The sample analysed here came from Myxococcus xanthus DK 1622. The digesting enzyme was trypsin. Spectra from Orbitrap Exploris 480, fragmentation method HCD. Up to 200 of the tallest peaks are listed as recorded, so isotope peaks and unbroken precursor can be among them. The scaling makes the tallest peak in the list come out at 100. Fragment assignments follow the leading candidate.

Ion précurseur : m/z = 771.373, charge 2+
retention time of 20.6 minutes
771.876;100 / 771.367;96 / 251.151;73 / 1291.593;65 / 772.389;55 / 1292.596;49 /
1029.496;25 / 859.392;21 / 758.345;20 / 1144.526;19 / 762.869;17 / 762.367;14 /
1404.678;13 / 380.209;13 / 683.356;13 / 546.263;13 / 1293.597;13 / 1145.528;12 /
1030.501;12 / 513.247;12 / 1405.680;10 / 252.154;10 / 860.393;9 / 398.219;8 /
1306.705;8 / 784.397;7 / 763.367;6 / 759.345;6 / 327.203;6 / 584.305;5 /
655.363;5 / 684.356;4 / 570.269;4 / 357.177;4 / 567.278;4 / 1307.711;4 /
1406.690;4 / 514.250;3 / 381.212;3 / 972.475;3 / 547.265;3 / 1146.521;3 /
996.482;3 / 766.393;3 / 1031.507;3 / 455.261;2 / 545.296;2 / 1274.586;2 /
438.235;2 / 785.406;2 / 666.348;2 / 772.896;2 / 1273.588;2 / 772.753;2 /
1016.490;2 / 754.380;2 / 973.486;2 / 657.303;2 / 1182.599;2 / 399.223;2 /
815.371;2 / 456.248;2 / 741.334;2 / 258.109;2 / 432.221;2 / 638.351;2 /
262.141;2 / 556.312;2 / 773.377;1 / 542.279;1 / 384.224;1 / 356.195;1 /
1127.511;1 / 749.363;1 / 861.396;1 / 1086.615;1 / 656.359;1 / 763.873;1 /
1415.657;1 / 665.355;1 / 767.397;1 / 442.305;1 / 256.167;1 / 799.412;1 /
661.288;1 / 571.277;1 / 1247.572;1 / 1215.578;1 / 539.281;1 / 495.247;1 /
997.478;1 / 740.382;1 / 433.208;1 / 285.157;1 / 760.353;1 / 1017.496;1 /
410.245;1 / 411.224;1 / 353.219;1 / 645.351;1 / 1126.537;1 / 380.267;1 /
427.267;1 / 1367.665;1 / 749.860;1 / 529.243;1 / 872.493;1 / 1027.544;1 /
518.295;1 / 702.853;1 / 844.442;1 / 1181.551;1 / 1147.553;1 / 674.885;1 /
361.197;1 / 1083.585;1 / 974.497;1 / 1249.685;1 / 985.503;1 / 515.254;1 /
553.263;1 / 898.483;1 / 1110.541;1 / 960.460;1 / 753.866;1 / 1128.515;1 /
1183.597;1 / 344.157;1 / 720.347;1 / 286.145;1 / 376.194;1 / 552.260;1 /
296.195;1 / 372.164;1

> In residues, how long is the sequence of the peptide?
14 residues in total.

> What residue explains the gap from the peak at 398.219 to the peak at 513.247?
Gap of 115.028 observed, consistent with residue mass 115.027 for aspartate (D).

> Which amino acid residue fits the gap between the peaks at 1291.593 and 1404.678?
A difference of 113.085 is observed; it matches leucine or isoleucine (L/I), residue mass 113.084.

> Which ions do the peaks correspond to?
251.151 = b2; 252.154 = b2 M+1; 258.109 = AGE internal; 344.157 = y3-NH3; 380.209 = b3-H2O; 381.212 = b3-H2O M+1; 398.219 = b3; 399.223 = b3 M+1; 432.221 = y4; 433.208 = LFDG internal; 513.247 = b4; 514.250 = b4 M+1; 515.254 = b4 M+2; 546.263 = y5; 547.265 = y5 M+1; 552.260 = b5-H2O; 570.269 = b5; 571.277 = b5 M+1; 661.288 = y6; 683.356 = b6; 684.356 = b6 M+1; 758.345 = y7; 759.345 = y7 M+1; 760.353 = y7 M+2; 762.367 = p-H2O^2+; 762.869 = p-H2O^2+ M+1; 763.367 = p-H2O^2+ M+2; 763.873 = p-H2O^2+ M+3; 766.393 = b7-H2O; 767.397 = b7-H2O M+1; 771.367 = p^2+; 784.397 = b7; 785.406 = b7 M+1; 859.392 = y8; 860.393 = y8 M+1; 861.396 = y8 M+2; 972.475 = y9; 973.486 = y9 M+1; 974.497 = y9 M+2; 996.482 = b9; 997.478 = b9 M+1; 1029.496 = y10; 1030.501 = y10 M+1; 1031.507 = y10 M+2; 1144.526 = y11; 1145.528 = y11 M+1; 1181.551 = b11; 1273.588 = y12-H2O; 1274.586 = y12-H2O M+1; 1291.593 = y12; 1292.596 = y12 M+1; 1293.597 = y12 M+2; 1404.678 = y13; 1405.680 = y13 M+1; 1406.690 = y13 M+2

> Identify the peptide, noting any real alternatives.
HLFDGITPDNAGER, 0.99